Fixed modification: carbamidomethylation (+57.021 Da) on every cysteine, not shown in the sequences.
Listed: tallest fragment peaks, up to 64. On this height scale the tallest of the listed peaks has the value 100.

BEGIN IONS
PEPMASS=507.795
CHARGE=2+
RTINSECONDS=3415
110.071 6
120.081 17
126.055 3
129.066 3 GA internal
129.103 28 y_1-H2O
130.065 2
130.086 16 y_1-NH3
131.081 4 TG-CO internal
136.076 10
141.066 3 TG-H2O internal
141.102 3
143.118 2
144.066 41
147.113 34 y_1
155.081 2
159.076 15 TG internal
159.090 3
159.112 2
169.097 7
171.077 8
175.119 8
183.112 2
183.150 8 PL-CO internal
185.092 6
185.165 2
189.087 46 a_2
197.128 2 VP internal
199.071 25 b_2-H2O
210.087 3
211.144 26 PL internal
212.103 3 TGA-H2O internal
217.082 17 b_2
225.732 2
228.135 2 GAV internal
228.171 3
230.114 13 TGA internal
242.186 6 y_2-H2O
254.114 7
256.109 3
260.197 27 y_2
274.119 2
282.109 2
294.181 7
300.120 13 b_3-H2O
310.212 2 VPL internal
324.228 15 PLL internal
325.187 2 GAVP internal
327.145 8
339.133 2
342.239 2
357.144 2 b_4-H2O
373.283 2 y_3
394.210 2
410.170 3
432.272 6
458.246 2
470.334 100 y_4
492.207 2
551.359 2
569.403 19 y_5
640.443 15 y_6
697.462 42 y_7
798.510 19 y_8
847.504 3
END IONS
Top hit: DTTGAVPLLK
Certainty: confident, 99%
Other candidates: none in contention
Modified residues: none | Elemental formula: C45H79N11O15 | Calculated mass: 1013.5757 Da | Matched intensity: 73% | Bond coverage: 8 of 9 | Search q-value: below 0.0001 | From protein: GrpE protein homolog (LOC101265457, A0A3Q7HFK7) | Residues: 206-215 | Measured neutral mass: 1013.575 Da | Stretches of unproven order: D1-T2

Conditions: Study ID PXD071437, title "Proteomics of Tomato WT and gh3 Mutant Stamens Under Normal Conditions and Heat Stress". The material is from Solanum lycopersicum. Protease for the digest: trypsin. Instrument used: Q Exactive.